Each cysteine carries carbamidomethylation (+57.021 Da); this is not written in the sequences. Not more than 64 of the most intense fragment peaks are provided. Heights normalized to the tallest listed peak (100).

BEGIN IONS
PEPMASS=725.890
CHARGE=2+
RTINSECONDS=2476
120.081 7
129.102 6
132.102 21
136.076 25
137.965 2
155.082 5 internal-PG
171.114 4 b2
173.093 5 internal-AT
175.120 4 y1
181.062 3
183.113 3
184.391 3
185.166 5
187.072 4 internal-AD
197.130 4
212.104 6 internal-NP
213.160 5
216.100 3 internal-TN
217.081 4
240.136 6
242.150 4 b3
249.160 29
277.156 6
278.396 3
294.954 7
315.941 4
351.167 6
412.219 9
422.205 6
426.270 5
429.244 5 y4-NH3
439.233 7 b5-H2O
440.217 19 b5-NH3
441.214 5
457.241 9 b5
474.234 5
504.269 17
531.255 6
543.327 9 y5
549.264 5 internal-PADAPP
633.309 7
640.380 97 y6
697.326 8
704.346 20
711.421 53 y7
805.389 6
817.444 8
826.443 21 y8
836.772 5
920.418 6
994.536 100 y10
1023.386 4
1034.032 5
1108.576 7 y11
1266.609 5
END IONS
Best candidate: IGATNPADAPPGTIR
Assignment confidence: 99%
Not ruled out: none in contention
Modifications: none | Bond coverage: 9 of 14 | Protein: Nucleoside diphosphate kinase 3 (NME3, Q13232) | Protein positions: 108-122 | Species: Homo sapiens | Measured neutral mass: 1449.765 Da

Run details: Organism of origin: Homo sapiens. Dissociation method: HCD.